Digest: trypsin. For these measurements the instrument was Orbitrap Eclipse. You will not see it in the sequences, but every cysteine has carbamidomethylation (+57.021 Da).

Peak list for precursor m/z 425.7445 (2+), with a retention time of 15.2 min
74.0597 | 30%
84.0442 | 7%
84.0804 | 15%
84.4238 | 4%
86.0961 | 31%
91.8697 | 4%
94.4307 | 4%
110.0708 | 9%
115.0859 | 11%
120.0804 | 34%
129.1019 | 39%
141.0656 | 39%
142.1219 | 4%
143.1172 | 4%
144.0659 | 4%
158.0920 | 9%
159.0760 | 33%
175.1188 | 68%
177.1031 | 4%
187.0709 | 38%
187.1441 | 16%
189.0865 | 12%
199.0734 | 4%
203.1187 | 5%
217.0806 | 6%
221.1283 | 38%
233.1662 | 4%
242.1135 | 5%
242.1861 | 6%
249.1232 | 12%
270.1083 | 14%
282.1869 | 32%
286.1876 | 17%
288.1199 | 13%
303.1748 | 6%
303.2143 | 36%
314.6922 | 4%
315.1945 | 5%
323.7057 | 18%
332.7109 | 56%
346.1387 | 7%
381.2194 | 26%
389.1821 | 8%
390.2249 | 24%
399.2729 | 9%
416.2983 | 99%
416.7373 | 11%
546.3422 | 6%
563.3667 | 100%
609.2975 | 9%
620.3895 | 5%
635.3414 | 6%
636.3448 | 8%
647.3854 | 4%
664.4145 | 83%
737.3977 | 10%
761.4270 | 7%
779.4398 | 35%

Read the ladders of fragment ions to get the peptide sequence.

The precursor appears at m/z 425.7445 with charge 2+; its neutral mass is 849.474 Da.

y ladder as read from the C-terminus, with water plus a proton (19.018) as the base:
y1 175.1188: +156.1010 = R
y2 303.2143: +128.0955 = K
y3 416.2983: +113.0840 = L/I
y4 563.3667: +147.0684 = F
y5 664.4145: +101.0478 = T
y6 779.4398: +115.0253 = D
Taking the last y ion from MH+ leaves 71.04 = A

b ladder as read from the N-terminus, with a proton (1.007) as the base:
b? 187.0709: +186.0636 = maybe W, or A + D, or E + G; order not shown
b? 288.1199: +101.0490 = T

The peptide in the match is ADTFIKR, at 849.471 Da by calculation. Note that the steps do not separate L from I.

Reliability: 99%
Identified fragments:
74.0597: Imm-T
84.0804: Imm-K-NH3
86.0961: Imm-L/I
120.0804: Imm-F
158.0920: y1-NH3
159.0760: a2
175.1188: y1
187.0709: b2
189.0865: int(DT-CO)
199.0734: int(DT-H2O)
217.0806: int(DT)
221.1283: int(TF-CO)
242.1861: int(IK)
249.1232: int(TF)
270.1083: b3-H2O
282.1869: y4^2+
286.1876: y2-NH3
288.1199: b3
303.2143: y2
323.7057: y5-H2O^2+
332.7109: y5^2+
381.2194: y6-H2O^2+
390.2249: y6^2+
399.2729: y3-NH3
416.2983: y3
416.7373: parent-H2O^2+
546.3422: y4-NH3
563.3667: y4
647.3854: y5-NH3
664.4145: y5
761.4270: y6-H2O
779.4398: y6